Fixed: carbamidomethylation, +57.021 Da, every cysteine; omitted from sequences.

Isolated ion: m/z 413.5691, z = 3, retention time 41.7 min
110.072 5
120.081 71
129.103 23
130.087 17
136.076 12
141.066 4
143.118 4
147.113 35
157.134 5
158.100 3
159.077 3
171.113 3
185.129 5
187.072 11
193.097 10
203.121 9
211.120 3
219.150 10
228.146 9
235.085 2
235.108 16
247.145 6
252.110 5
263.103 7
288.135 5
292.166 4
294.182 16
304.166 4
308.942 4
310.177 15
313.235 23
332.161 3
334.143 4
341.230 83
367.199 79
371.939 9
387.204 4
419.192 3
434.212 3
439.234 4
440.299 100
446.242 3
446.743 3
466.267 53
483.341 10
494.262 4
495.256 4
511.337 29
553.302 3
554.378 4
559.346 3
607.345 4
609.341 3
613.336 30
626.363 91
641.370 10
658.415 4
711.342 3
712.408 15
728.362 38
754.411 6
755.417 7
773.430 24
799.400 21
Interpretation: RALVADFVGYK (0.99)
Theoretical neutral mass: 1237.6819 Da
Error: +2.9 ppm
Intensity explained: 85%
Source protein: Bcl-2-like protein 2 (BCL2L2, Q92843)
Location: 11-21
Taxon: Homo sapiens
Stretches of unproven order: R1-A2
Peak assignments:
110.072 5 ?
120.081 71 immonium F
129.103 23 y1-H2O
130.087 17 y1-NH3
136.076 12 immonium Y
141.066 4 ?
143.118 4 int VA-CO
147.113 35 y1
157.134 5 int AL-CO
158.100 3 ?
159.077 3 int AD-CO
171.113 3 int VA
185.129 5 int AL
187.072 11 int AD
193.097 10 ?
203.121 9 ?
211.120 3 b2-NH3
219.150 10 int FV-CO
228.146 9 b2
235.085 2 ?
235.108 16 int DF-CO
247.145 6 int FV
252.110 5 ?
263.103 7 int DF
288.135 5 ?
292.166 4 y2-H2O
294.182 16 ?
304.166 4 int FVG
308.942 4 ?
310.177 15 y2
313.235 23 a3
332.161 3 ?
334.143 4 int ADF
341.230 83 b3
367.199 79 y3
371.939 9 ?
387.204 4 ?
419.192 3 int DFVG
434.212 3 ?
439.234 4 ?
440.299 100 b4
446.242 3 ?
446.743 3 ?
466.267 53 y4
483.341 10 a5
494.262 4 ?
495.256 4 ?
511.337 29 b5
553.302 3 ?
554.378 4 ?
559.346 3 ?
607.345 4 ?
609.341 3 b6-NH3
613.336 30 y5
626.363 91 b6
641.370 10 ?
658.415 4 ?
711.342 3 y6-NH3
712.408 15 ?
728.362 38 y6
754.411 6 ?
755.417 7 b7-H2O
773.430 24 b7
799.400 21 y7

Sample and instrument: Species: Homo sapiens. Fragmentation by HCD.